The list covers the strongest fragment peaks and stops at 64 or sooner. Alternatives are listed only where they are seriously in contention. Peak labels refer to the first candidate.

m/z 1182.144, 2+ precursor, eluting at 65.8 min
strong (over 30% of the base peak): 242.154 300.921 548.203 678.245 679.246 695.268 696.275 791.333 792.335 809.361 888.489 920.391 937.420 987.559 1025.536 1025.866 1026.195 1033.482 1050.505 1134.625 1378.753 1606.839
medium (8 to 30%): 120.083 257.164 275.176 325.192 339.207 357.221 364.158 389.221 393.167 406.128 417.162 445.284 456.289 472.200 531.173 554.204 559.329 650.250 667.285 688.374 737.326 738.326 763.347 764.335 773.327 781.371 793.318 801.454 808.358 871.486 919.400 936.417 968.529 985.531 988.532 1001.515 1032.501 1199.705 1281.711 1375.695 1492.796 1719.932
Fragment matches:
- 275.176: y2
- 445.284: y4
- 559.329: y5
- 688.374: y6
- 801.454: y7
- 888.489: y8
- 987.559: y9
- 1134.625: y10
- 1281.711: y11
- 1378.753: y12
- 1492.796: y13
- 1606.839: y14
- 1719.932: y15
- 456.289: b5
- 871.486: b9
- 985.531: b10
- 257.164: y2-H2O
- 325.192: b4-H2O
- 968.529: b10-NH3
- 120.083: F immonium
Likeliest peptide: VGVSLSTLNNPFFVSLENGIQK - secure
PTMs: none
Theoretical neutral mass: 2362.2533 Da
Cleavages seen: 14 of 21
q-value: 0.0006
Specificity: one end was not made by the enzyme
Order not shown by the fragments: V1-L5, S6-T7, G19-I20, Q21-K22

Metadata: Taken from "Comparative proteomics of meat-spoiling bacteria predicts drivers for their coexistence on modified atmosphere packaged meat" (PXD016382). The sample was digested using trypsin. Setup: Q Exactive HF-X, HCD.